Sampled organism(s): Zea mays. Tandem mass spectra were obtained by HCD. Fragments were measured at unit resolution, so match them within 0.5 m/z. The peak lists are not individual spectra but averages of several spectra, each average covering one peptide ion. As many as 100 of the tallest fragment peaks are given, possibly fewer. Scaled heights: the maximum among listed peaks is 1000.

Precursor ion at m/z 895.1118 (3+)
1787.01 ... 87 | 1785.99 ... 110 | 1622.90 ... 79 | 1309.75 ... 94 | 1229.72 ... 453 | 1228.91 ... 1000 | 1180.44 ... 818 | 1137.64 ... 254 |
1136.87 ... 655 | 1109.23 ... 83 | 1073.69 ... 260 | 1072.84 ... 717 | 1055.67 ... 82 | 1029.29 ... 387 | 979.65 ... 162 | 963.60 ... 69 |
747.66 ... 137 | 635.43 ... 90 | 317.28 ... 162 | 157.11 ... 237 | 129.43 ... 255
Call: GAVPSGASTGIYEALELRDGGSDYLGK
P(correct): 0.90
Molecular formula: C116H183N31O42
Theoretical neutral mass: 2682.3137 Da
Matched intensity: 70%
Bonds covered: 10 of 26
Protein match: Enolase 1 (ENO1, P26301)
Stretches of unproven order: G1-V3, G6-A7, T9-I11, A14-L15, E16-Y24, L25-K27
Matched peaks: y3 (317.28), y14++ (747.66), b20-H2O++ (963.60), y19++ (1029.29), y20++ (1072.84), y22++ (1136.87), y23++ (1180.44), y24++ (1228.91), y12 (1309.75), y15 (1622.90), y16 (1785.99), y16 13C (1787.01)